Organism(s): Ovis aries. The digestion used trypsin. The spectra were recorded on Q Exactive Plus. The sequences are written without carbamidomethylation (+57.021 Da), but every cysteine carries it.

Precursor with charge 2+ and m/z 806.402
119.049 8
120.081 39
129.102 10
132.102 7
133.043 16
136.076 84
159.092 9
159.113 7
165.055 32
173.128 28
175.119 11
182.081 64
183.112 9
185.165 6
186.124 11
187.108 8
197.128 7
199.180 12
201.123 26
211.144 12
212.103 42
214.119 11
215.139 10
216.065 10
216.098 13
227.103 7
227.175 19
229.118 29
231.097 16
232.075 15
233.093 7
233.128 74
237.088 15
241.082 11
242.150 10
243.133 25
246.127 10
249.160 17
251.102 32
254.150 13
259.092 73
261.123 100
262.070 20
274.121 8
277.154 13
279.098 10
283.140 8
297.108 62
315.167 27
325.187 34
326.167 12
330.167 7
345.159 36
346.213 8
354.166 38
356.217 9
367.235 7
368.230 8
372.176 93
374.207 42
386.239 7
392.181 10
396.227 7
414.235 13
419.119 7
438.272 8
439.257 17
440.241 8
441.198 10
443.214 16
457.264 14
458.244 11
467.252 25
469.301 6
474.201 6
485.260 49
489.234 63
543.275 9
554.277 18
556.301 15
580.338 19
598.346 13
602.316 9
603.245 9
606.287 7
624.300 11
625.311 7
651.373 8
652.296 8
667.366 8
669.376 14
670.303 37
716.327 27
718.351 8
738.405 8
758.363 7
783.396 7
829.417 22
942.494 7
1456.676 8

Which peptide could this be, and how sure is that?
{"EELIIACLPYIDY": 0.99}

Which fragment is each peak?
y1 182.081, y2 297.108, y5 670.303, y6 783.396, b2 259.092, b3 372.176, b4 485.260, b5 598.346, b6 669.376, b7 829.417, b8 942.494, y2-H2O 279.098, y3-H2O 392.181, y5-H2O 652.296, b2-H2O 241.082, b3-H2O 354.166, b4-H2O 467.252, b5-H2O 580.338, b6-H2O 651.373, a2 231.097, a4 457.264, internal IAC 345.159, internal ELI 356.217, internal LPY 374.207, internal IIAC 458.244, internal ELII 469.301, internal PYID 489.234, imm. C(cam) 133.043, imm. Y 136.076

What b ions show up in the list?
b2, b3, b4, b5, b6, b7 and b8.

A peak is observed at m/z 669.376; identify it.
Assignment for m/z 669.376: b6, i.e. the first 6 residues (EELIIA), charge 1+.